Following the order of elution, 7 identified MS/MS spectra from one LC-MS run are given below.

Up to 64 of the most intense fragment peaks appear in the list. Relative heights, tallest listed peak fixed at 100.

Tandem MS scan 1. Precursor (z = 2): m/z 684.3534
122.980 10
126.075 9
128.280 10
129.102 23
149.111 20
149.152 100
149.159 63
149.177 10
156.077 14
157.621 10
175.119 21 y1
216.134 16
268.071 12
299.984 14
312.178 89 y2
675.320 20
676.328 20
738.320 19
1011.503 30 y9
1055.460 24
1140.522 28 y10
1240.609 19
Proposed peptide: KVETGQIENGHR
Match probability: 90%
Molecular formula: C56H94N20O20

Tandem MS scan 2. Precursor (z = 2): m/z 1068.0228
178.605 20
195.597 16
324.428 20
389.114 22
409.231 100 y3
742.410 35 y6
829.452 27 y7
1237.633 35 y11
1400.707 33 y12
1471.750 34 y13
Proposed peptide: MTTTSAAAYGTHLSPHVPHR
Match probability: 90%
Molecular formula: C92H143N29O28S

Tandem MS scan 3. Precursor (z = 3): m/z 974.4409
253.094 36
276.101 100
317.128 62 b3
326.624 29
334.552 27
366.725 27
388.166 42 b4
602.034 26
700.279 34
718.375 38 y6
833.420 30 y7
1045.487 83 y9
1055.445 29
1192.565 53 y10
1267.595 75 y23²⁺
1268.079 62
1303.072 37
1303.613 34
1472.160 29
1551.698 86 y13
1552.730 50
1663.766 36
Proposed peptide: MGQAGSTISNSHAQPFDFPDDNQNSKK
Match probability: 90%
Molecular formula: C122H185N37O45S

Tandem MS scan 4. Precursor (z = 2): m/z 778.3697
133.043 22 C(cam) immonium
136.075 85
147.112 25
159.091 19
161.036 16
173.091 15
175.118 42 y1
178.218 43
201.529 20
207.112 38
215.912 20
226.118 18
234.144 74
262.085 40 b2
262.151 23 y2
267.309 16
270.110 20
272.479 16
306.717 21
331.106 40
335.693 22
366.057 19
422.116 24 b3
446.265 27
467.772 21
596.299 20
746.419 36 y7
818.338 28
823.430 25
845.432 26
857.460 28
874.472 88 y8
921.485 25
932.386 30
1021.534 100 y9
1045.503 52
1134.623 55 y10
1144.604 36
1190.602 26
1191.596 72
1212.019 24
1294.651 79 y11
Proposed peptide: TC[Carbamidomethyl]C[Carbamidomethyl]LFQNSVIASR
Match probability: 99%
Molecular formula: C64H106N20O21S2

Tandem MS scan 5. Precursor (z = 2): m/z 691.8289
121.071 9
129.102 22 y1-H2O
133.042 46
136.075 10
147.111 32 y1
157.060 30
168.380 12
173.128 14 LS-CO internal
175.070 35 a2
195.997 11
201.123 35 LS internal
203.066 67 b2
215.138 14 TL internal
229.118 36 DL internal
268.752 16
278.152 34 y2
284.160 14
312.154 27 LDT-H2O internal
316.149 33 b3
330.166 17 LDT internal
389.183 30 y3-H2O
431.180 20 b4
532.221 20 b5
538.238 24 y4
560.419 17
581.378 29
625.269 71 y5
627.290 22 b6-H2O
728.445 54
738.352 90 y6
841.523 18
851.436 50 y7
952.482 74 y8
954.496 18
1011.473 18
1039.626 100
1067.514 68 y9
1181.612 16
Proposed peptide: SDLDTLLSMEMK
Match probability: 99%
Molecular formula: C57H99N13O22S2

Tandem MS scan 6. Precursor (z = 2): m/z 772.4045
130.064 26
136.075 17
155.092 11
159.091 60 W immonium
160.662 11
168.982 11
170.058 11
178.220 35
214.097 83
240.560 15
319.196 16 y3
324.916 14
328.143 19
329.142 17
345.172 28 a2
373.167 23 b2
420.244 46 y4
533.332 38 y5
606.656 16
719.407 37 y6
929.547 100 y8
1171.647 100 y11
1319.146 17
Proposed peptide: WWGGQPLWITATK
Match probability: 99%
Molecular formula: C76H106N18O17

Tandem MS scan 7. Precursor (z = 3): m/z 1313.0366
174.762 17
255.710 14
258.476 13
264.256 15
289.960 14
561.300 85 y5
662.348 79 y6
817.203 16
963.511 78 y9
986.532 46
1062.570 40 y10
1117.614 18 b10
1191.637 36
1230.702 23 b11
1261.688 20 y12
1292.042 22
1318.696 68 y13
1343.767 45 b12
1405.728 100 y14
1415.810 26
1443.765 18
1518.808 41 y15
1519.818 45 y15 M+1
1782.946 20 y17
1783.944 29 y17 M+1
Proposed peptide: NEPVDRPPVLLIANSQNILATYLSGAQVSTITPTSTR
Match probability: 90%
Molecular formula: C172H286N48O57

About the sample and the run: Source organism: Homo sapiens. Digested with trypsin. Spectrometer: Orbitrap Fusion Lumos.